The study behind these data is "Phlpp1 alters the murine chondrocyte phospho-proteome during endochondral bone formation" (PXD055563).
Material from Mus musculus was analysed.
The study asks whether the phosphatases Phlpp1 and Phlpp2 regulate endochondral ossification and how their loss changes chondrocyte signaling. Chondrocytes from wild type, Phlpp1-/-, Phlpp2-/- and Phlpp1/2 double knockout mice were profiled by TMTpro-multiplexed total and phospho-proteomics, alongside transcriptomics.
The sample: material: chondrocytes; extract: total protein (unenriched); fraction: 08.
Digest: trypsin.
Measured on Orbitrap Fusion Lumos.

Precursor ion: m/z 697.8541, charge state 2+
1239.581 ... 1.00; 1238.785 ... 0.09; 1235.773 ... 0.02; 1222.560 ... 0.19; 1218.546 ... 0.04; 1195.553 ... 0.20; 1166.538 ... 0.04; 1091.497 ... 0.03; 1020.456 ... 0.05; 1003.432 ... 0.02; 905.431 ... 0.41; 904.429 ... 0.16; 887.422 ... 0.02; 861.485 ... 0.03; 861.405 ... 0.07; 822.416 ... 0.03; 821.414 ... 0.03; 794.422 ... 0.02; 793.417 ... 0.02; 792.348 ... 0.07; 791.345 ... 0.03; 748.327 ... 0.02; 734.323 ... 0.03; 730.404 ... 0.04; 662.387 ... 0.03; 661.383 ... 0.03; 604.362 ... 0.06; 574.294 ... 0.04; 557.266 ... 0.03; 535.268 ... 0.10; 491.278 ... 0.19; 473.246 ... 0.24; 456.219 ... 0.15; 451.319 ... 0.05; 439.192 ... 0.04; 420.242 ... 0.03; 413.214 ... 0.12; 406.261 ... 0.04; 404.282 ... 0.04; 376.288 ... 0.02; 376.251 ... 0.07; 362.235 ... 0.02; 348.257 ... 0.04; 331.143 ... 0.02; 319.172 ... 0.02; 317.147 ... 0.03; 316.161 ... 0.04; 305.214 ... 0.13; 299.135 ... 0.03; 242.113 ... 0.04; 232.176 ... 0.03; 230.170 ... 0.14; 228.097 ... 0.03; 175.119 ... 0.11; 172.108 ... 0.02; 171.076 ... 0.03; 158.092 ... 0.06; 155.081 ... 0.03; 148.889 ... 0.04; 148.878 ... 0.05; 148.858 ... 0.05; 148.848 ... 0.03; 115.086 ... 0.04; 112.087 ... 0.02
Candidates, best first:
1) (tmtpro)-ADIGC(cam)TPGSGR (prob. 0.99)
Mods: a TMTpro tag on the N-terminus and carbamidomethylation on C5
Chemical formula: C50[13C]7H96N16[15N]2O20S
Monoisotopic mass: 1393.6945 Da
Precursor mass error: -0.6 ppm
Protein's organism: Bos taurus
Residues the ladder does not order: P7-G8, S9-G10
Peak annotations:
1239.581 ... 1.00 = ?; 1238.785 ... 0.09 = ?; 1235.773 ... 0.02 = ?; 1222.560 ... 0.19 = ?; 1218.546 ... 0.04 = ?; 1195.553 ... 0.20 = ?; 1166.538 ... 0.04 = ?; 1091.497 ... 0.03 = ?; 1020.456 ... 0.05 = ?; 1003.432 ... 0.02 = ?; 905.431 ... 0.41 = ?; 904.429 ... 0.16 = y9+; 887.422 ... 0.02 = ?; 861.485 ... 0.03 = ?; 861.405 ... 0.07 = ?; 822.416 ... 0.03 = ?; 821.414 ... 0.03 = b5+; 794.422 ... 0.02 = ?; 793.417 ... 0.02 = a5+; 792.348 ... 0.07 = ?; 791.345 ... 0.03 = y8+; 748.327 ... 0.02 = ?; 734.323 ... 0.03 = y7+; 730.404 ... 0.04 = ?; 662.387 ... 0.03 = ?; 661.383 ... 0.03 = b4+; 604.362 ... 0.06 = b3+; 574.294 ... 0.04 = y6+; 557.266 ... 0.03 = y6-NH3+; 535.268 ... 0.10 = ?; 491.278 ... 0.19 = b2+; 473.246 ... 0.24 = y5+; 456.219 ... 0.15 = y5-NH3+; 451.319 ... 0.05 = ?; 439.192 ... 0.04 = ?; 420.242 ... 0.03 = ?; 413.214 ... 0.12 = ?; 406.261 ... 0.04 = ?; 404.282 ... 0.04 = ?; 376.288 ... 0.02 = ?; 376.251 ... 0.07 = b1+; 362.235 ... 0.02 = ?; 348.257 ... 0.04 = a1+; 331.143 ... 0.02 = internal-IGC(cam); 319.172 ... 0.02 = y3+; 317.147 ... 0.03 = ?; 316.161 ... 0.04 = ?; 305.214 ... 0.13 = cleaved tag; 299.135 ... 0.03 = internal-PGSG; 242.113 ... 0.04 = internal-PGS; 232.176 ... 0.03 = ?; 230.170 ... 0.14 = ?; 228.097 ... 0.03 = ?; 175.119 ... 0.11 = y1+; 172.108 ... 0.02 = ?; 171.076 ... 0.03 = ?; 158.092 ... 0.06 = y1-NH3+; 155.081 ... 0.03 = ?; 148.889 ... 0.04 = ?; 148.878 ... 0.05 = ?; 148.858 ... 0.05 = ?; 148.848 ... 0.03 = ?; 115.086 ... 0.04 = ?; 112.087 ... 0.02 = Imm-R-NH3